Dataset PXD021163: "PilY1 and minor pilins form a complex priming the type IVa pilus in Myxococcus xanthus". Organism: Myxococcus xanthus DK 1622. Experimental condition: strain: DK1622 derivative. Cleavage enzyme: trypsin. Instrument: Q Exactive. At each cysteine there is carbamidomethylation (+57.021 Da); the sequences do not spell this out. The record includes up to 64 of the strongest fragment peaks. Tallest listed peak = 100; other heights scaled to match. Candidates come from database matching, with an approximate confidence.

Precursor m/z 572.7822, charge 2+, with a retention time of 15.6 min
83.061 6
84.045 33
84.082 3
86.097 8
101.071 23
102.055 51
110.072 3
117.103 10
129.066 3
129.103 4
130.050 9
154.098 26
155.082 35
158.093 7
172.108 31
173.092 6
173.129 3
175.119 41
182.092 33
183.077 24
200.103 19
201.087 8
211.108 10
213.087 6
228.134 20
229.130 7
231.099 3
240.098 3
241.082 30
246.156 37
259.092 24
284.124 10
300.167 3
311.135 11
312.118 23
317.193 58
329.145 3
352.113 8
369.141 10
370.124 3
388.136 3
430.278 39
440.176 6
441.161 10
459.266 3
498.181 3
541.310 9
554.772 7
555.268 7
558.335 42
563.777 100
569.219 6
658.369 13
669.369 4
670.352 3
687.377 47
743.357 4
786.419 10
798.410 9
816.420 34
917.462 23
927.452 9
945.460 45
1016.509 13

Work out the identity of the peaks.
175.119 y1 +R, 246.156 y2 +A, 317.193 y3 +A, 430.278 y4 +L, 558.335 y5 +Q, 687.377 y6 +E, 816.420 y7 +E, 945.460 y8 +E, 1016.509 y9 +A, 200.103 b2 +QA, 329.145 b3 +E, 158.093 y1-NH3, 229.130 y2-NH3, 300.167 y3-NH3, 541.310 y5-NH3, 669.369 y6-H2O, 670.352 y6-NH3, 798.410 y7-H2O, 927.452 y8-H2O, 182.092 b2-H2O, 183.077 b2-NH3, 311.135 b3-H2O, 312.118 b3-NH3, 440.176 b4-H2O, 441.161 b4-NH3, 569.219 b5-H2O, 101.071 a1, 172.108 a2, 563.777 precursor-H2O 2+, 173.092 internal-AE-CO, 201.087 internal-AE, 231.099 internal-EE-CO, 241.082 internal-EE-H2O, 259.092 internal-EE, 370.124 internal-EEE-H2O, 388.136 internal-EEE, 84.045 imm. E-H2O, 86.097 imm. L/I, 102.055 imm. E

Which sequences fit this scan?
* QAEEEQLAAR, probability 99%

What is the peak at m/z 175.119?
The identity of the m/z 175.119 peak is y1: the last residue (R), charge 1+.

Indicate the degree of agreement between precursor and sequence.
The calculated m/z comes out at 572.7833, for an error of -1.9 ppm.

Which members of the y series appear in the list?
y1, y2, y3, y4, y5, y6, y7, y8 and y9.